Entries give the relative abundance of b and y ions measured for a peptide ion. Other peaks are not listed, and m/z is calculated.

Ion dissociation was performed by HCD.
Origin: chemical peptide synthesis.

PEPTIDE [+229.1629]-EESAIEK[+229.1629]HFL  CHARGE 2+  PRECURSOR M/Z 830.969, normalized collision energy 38
359.21 | 509 b1 / 416.23 | 270 y3 / 488.26 | 310 b2
575.29 | 220 b3 / 623.36 | 500 b7++ / 646.32 | 370 b4
691.89 | 999 b8++ / 759.41 | 380 b5 / 765.42 | 430 b9++
773.49 | 390 y4 / 888.45 | 480 b6 / 902.53 | 200 y5
1086.65 | 120 y7 / 1302.73 | 120 y9

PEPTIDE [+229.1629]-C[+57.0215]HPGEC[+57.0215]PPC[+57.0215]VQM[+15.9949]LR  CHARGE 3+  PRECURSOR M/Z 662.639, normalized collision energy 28
175.12 | 40 y1 / 264.13 | 20 b2++ / 288.20 | 10 y2
312.66 | 20 b3++ / 341.17 | 150 b4++ / 390.20 | 100 b1
405.69 | 370 b5++ / 411.70 | 10 y6++ / 435.24 | 20 y3
460.23 | 120 y7++ / 485.71 | 779 b6++ / 508.75 | 999 y8++
527.26 | 819 b2 / 534.23 | 100 b7++ / 563.30 | 50 y4
588.77 | 90 y9++ / 662.37 | 799 y5 / 681.33 | 30 b4
712.31 | 20 b10++ / 730.33 | 280 y12++ / 776.34 | 10 b11++
810.38 | 140 b5 / 822.40 | 40 y6 / 919.45 | 250 y7
970.41 | 160 b6 / 1016.50 | 280 y8 / 1176.53 | 30 y9

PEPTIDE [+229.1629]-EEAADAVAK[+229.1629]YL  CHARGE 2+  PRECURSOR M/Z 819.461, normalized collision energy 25
359.21 | 280 b1 / 488.26 | 370 b2 / 559.29 | 200 b3
630.33 | 180 b4 / 652.42 | 150 y3 / 672.38 | 999 b9++
723.46 | 280 y4 / 745.36 | 829 b5 / 753.91 | 849 b10++
816.39 | 200 b6 / 893.57 | 699 y6 / 915.46 | 240 b7
986.50 | 130 b8 / 1008.59 | 100 y7 / 1079.63 | 120 y8
1150.67 | 160 y9

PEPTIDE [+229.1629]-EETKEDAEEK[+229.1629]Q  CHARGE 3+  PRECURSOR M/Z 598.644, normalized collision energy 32
147.08 | 119 y1 / 423.72 | 476 b5++ / 481.24 | 999 b6++
488.26 | 262 b2 / 504.33 | 904 y2 / 516.76 | 428 b7++
581.28 | 190 b8++ / 589.30 | 523 b3 / 633.38 | 881 y3
645.80 | 333 b9++ / 653.84 | 167 y9++ / 717.40 | 238 b4
762.42 | 619 y4 / 824.43 | 143 b10++ / 833.46 | 500 y5
846.44 | 238 b5 / 948.48 | 333 y6 / 1077.53 | 214 y7

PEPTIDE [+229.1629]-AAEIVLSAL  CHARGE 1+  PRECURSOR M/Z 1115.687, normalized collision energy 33
301.21 | 130 b1 / 372.24 | 140 b2 / 501.29 | 819 b3
614.37 | 939 b4 / 713.44 | 999 b5 / 826.52 | 500 b6
913.56 | 250 b7 / 984.59 | 60 b8

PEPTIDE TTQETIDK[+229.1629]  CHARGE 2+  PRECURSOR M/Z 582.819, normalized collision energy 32
203.10 | 90 b2 / 331.16 | 50 b3 / 376.28 | 450 y1
460.20 | 110 b4 / 481.77 | 20 y6++ / 491.30 | 999 y2
604.39 | 559 y3 / 705.43 | 849 y4 / 834.48 | 589 y5
962.54 | 140 y6

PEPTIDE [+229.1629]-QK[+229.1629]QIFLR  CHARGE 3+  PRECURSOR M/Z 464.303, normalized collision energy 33
120.08 | 220 F immonium / 175.12 | 999 y1 / 288.20 | 50 y2
358.25 | 200 b2++ / 422.28 | 629 b3++ / 435.27 | 70 y3
478.82 | 869 b4++ / 517.34 | 170 y6++ / 548.36 | 60 y4
552.35 | 719 b5++ / 608.89 | 290 b6++ / 676.41 | 40 y5

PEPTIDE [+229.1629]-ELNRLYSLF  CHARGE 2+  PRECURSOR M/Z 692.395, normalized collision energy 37
166.09 | 569 y1 / 279.17 | 208 y2 / 359.21 | 666 b1
371.72 | 472 b4++ / 472.30 | 389 b2 / 509.80 | 222 b6++
553.31 | 971 b7++ / 609.86 | 999 b8++ / 912.49 | 166 y7
1018.59 | 166 b6 / 1025.58 | 833 y8 / 1105.62 | 236 b7

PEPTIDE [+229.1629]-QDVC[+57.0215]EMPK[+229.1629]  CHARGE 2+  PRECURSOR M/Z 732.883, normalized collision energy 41
358.23 | 250 b1 / 376.28 | 220 y1 / 473.26 | 899 b2
473.33 | 999 y2 / 572.32 | 230 b3 / 604.37 | 170 y3
732.35 | 260 b4 / 733.41 | 200 y4 / 861.40 | 619 b5
893.44 | 120 y5 / 992.44 | 220 b6 / 1089.49 | 10 b7
1107.54 | 60 y7

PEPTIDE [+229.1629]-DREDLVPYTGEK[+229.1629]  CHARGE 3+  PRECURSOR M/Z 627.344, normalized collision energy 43
251.15 | 30 b2++ / 315.67 | 40 b3++ / 345.20 | 30 b1
373.19 | 999 b4++ / 376.28 | 130 y1 / 429.73 | 110 b5++
479.26 | 50 b6++ / 501.30 | 10 b2 / 505.32 | 40 y2
527.79 | 40 b7++ / 562.34 | 140 y3 / 663.39 | 140 y4
745.37 | 150 b4 / 826.45 | 60 y5 / 858.45 | 60 b5
923.50 | 70 y6 / 957.52 | 30 b6

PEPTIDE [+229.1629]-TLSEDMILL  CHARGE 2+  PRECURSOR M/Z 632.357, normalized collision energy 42
132.10 | 30 y1 / 245.19 | 90 y2 / 331.22 | 60 b1
444.30 | 70 b2 / 531.33 | 50 b3 / 660.38 | 70 b4
775.40 | 999 b5 / 906.44 | 290 b6 / 1019.53 | 20 b7